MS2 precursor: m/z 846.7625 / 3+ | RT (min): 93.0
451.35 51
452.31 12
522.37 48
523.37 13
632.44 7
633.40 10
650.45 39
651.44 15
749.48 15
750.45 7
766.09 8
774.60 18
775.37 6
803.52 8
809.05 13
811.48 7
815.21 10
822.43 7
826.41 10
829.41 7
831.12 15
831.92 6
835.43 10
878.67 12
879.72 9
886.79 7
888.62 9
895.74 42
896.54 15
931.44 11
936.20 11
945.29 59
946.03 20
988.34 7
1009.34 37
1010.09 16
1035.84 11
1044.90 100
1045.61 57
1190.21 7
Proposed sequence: GATELTHEDYMEGILEVQAK[+304.2071], 90%
Calculated mass: 2537.2644 Da; Error: +0.5 ppm; Matched intensity: 67%; Cleavages seen: 6 of 19; Taxon: Rattus norvegicus; Measured neutral mass: 2537.266 Da; Order not fixed by the main ion series: G1-I14
What each peak is:
* 451.35 = y1
* 452.31 = y1 13C
* 522.37 = y2
* 523.37 = y2 13C
* 632.44 = y3-H2O
* 633.40 = y3-NH3
* 650.45 = y3
* 651.44 = y3 13C
* 749.48 = y4
* 750.45 = y4 13C
* 774.60 = b14(2+)
* 811.48 = a8
* 831.12 = b15(2+)
* 878.67 = y5
* 895.74 = b16(2+)
* 936.20 = b17-H2O(2+)
* 945.29 = b17(2+)
* 1009.34 = b18(2+)
* 1044.90 = b19(2+)

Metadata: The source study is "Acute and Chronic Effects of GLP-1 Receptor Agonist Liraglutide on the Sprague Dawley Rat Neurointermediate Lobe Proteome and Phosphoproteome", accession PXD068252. Taxonomy: Rattus norvegicus. Experimental condition: material: neurointermediate lobe of pituitary; strain: Sprague Dawley; fraction: 12. Proteolysis: trypsin. MS instrument: Orbitrap Fusion Lumos | fragmentation: CID. Fragment m/z values are accurate only to about 0.5.